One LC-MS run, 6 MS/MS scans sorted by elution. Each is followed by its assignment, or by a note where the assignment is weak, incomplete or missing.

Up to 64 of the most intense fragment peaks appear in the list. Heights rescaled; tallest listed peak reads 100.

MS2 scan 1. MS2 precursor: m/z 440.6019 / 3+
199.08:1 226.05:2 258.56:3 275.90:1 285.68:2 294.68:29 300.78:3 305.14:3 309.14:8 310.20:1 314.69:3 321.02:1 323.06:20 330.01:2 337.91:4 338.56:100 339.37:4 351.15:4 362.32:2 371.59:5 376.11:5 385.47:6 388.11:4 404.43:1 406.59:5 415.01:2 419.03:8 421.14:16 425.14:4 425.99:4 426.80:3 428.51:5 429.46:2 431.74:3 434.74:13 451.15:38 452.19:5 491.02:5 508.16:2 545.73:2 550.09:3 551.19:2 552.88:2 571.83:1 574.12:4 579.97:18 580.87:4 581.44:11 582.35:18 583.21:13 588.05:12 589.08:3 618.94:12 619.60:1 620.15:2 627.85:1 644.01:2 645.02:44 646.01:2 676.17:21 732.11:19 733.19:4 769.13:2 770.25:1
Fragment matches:
451.15  y1 +K[TMTpro]
588.05  y2 +H
294.68  y2^2
618.94  b4
732.11  b5 +L
452.19  y1 M+1
589.08  y2 M+1
733.19  b5 M+1
Call: [TMTpro]-EAGGLHK[TMTpro] [35%]; alternatively [TMTpro]-Q[Deamidated]GAGLHK[TMTpro] [25%]; alternatively other [40%]
The evidence is split between these peptides.

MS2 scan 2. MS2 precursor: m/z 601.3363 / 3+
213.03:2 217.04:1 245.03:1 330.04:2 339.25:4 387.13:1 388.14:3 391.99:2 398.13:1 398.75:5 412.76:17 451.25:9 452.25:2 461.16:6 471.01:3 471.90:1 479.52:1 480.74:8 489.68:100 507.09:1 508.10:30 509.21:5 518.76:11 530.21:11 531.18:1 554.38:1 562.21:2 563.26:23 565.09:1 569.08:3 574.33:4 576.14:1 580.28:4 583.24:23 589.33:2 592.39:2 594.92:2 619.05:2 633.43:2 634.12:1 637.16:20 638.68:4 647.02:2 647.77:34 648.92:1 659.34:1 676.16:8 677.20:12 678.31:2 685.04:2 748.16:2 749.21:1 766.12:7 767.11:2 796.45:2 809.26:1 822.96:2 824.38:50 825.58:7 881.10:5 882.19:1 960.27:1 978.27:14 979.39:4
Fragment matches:
451.25  y1 +K[TMTpro]
508.10  y2 +G
637.16  y3 +E
766.12  y4 +E
978.27  y6 +PD
489.68  y6^2
563.26  y7^2 +F
685.04  y9^2 +PF
530.21  b2 +K[TMTpro]P
677.20  b3 +F
339.25  b3^2
824.38  b4 +F
412.76  b4^2
461.16  b5^2 +P
518.76  b6^2 +D
583.24  b7^2 +E
647.77  b8^2 +E
748.16  y4-18
480.74  y6-18^2
638.68  b8-18^2
452.25  y1 M+1
509.21  y2 M+1
531.18  b2 M+1
678.31  b3 M+1
749.21  y4-18 M+1
767.11  y4 M+1
979.39  y6 M+1
Call: K[TMTpro]PFFPDEEGK[TMTpro] [85%]; alternatively [TMTpro]-KPFFPDEEGK[TMTpro] [10%]
Positional isomers that this scan does not fully resolve.
Theoretical neutral mass: 1800.9907 Da
Mass error: -2.0 ppm
From protein: Gp2.31 (2.31, B6V2Z5)
Protein positions: 205-214
Species: Bacillus phage

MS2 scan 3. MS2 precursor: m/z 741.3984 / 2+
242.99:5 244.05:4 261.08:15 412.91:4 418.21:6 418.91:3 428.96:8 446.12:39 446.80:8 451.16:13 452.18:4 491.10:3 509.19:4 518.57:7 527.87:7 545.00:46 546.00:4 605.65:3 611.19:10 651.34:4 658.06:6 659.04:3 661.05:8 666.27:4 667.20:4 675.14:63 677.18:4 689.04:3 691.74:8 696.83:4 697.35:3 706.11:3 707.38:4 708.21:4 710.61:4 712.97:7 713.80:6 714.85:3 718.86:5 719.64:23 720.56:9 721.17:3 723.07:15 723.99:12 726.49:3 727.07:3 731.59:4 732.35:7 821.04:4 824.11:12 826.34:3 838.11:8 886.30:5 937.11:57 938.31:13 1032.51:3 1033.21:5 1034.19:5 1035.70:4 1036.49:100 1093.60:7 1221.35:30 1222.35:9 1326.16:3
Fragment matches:
261.08  y2 +QN
446.12  y4 +GQ
545.00  y5 +V
658.06  y6 +I
821.04  y7 +Y
418.21  b1 +[TMTpro]-L
661.05  b3 +DQ
824.11  b4 +Y
937.11  b5 +I
1036.49  b6 +V
1221.35  b8 +GQ
242.99  y2-18
428.96  y4-17
546.00  y5 M+1
1222.35  b8 M+1
Call: [TMTpro]-LDQYIVGQQN [99%]
Theoretical neutral mass: 1480.7846 Da
Mass error: -1.6 ppm
Specificity: one end was not made by the enzyme

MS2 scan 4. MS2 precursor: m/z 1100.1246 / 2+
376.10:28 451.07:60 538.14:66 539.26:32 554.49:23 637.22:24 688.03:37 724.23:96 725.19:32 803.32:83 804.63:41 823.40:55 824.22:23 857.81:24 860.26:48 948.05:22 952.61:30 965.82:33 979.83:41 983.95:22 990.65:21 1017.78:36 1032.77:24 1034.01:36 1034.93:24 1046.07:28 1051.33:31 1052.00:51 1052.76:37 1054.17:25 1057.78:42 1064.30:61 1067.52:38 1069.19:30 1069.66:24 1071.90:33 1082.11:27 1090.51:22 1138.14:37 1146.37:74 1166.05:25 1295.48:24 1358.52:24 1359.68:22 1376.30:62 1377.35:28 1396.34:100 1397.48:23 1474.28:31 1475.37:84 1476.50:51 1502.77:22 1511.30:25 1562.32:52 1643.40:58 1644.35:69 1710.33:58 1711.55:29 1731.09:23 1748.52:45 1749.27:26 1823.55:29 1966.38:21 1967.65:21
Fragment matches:
451.07  y1 +K[TMTpro]
538.14  y2 +S
637.22  y3 +V
724.23  y4 +S
823.40  y5 +V
1295.48  y9
1396.34  y10 +T
1823.55  y14
376.10  b1 +[TMTpro]-A
688.03  b4 +IAQ
803.32  b5 +D
1146.37  b8 +TEL
1376.30  b10 +TQ[Deamidated]
1475.37  b11 +V
1562.32  b12 +S
1748.52  b14 +VS
1358.52  b10-18
725.19  y4 M+1
824.22  y5 M+1
1359.68  b10-18 M+1
1377.35  b10 M+1
1397.48  y10 M+1
1476.50  b11 M+1
Call: [TMTpro]-AIAQDTELTQ[Deamidated]VSVSK[TMTpro] [90%]; alternatively [TMTpro]-AIAQDTELTQVSVSK[TMTpro] as its M+1 isotope [10%]
The 1 Da shift has two readings: isotope or deamidation.
Theoretical neutral mass: 2198.2291 Da
Mass error: +2.5 ppm
From protein: Transcription factor 1 (TF1, P04445)
Protein positions: 9-23
Species: Bacillus phage

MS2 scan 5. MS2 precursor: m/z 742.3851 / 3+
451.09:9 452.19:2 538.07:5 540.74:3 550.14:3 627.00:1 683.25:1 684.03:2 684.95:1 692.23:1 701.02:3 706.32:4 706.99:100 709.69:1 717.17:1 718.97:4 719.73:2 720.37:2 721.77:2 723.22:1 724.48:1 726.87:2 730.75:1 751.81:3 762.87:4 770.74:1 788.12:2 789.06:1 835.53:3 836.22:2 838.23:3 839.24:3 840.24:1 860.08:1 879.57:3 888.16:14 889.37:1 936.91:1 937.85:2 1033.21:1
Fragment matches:
701.02  y7
718.97  b10^2
Call: [TMTpro]-YEDQPISDLASPIAASSR as its M+1 isotope [60%]; alternatively other [40%]

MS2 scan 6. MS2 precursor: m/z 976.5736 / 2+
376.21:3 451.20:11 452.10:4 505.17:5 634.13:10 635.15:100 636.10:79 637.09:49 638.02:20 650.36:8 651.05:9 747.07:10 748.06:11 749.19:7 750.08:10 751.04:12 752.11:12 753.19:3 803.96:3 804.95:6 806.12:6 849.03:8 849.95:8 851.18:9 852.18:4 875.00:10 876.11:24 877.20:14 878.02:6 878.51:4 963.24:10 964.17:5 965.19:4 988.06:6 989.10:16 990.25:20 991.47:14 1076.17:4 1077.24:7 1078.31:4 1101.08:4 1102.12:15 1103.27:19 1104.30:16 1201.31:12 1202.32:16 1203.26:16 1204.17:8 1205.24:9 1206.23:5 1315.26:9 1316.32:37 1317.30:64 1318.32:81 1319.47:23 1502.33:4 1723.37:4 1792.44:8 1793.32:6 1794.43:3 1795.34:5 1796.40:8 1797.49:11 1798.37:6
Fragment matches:
451.20  y1 +K[TMTpro]
635.15  y3 +PS
750.08  y4 +D
1316.32  y10
376.21  b1 +[TMTpro]-A
505.17  b2 +E
634.13  b3 +E
747.07  b4 +L
452.10  y1 M+1
Call: [TMTpro]-AEELGAIIVDPSK[TMTpro] as its M+2 isotope [95%]
Theoretical neutral mass: 1949.1330 Da

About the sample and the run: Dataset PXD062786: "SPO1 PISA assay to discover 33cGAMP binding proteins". Derived from Bacillus phage SPO1. The study asks which proteins in Bacillus phage SPO1-infected cell lysate bind the bacterial immune signal 3′3′-cGAMP, as part of discovering the anti-CBASS protein Acb4. Lysates were incubated with buffer, 3′3′-cGAMP or 3′3′-cGG, heated across a temperature gradient, and the soluble proteins were compared by TMT-multiplexed proteome integral solubility alteration (PISA) proteomics. Recorded for this sample: material: phage-infected cell lysate; extract: soluble protein after heat treatment (PISA); multiplexed conditions: buffer control, 3′3′-cGAMP 200 µM, 3′3′-cGG 200 µM; heat gradient 48–58 °C. The peptides result from digestion with trypsin. Acquired on Orbitrap Eclipse with CID. MS2 resolution: low (0.5 m/z tolerance).